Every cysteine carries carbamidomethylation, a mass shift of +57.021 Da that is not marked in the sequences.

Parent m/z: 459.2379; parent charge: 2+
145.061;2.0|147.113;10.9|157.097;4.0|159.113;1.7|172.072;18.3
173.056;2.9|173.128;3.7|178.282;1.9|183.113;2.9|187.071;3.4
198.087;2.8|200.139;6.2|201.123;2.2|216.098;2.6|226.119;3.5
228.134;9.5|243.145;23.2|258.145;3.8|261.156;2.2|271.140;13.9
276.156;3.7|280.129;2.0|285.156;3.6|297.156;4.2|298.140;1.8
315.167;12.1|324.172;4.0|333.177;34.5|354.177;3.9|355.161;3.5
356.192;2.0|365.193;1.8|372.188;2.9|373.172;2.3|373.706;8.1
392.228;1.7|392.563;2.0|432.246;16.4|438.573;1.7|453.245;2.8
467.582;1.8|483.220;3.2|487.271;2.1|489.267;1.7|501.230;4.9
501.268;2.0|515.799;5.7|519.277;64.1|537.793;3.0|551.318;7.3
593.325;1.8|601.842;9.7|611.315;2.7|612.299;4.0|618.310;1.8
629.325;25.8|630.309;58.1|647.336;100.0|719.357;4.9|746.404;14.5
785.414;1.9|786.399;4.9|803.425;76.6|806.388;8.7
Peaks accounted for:
147.113 → y1 +K
276.156 → y2 +E
333.177 → y3 +G
432.246 → y4 +V
519.277 → y5 +S
647.336 → y6 +Q
324.172 → y6^2+
746.404 → y7 +V
373.706 → y7^2+
803.425 → y8 +G
172.072 → b2 +(+43.01)-AG
271.140 → b3 +V
258.145 → y2-H2O
315.167 → y3-H2O
501.268 → y5-H2O
629.325 → y6-H2O
630.309 → y6-NH3
365.193 → y7-NH3^2+
785.414 → y8-H2O
786.399 → y8-NH3
243.145 → a3
157.097 → internal GV
187.071 → internal GE
198.087 → internal QS-H2O
200.139 → internal VQ-CO
216.098 → internal QS
228.134 → internal VQ
285.156 → internal GVQ
372.188 → internal GVQS
373.172 → internal SVGE
Peptide candidates:
  (+43.01)-AGVQSVGEK: 0.85
  none of these: 0.15
Mods: carbamylation on the N-terminus
Elemental formula: C37H64N12O15
Calculated mass: 916.4614 Da
Intensity explained: 83%
Bond coverage: 8 of 8
Species: Homo sapiens
Measured neutral mass: 916.461 Da

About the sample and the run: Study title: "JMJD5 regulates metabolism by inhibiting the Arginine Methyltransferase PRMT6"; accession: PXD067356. The study's record names Homo sapiens and Mus musculus. Recorded for this sample: genotype: JMJD5 catalytically dead mutant. Protease used: trypsin. Fragmentation was carried out by HCD, with Orbitrap Fusion Lumos as the instrument.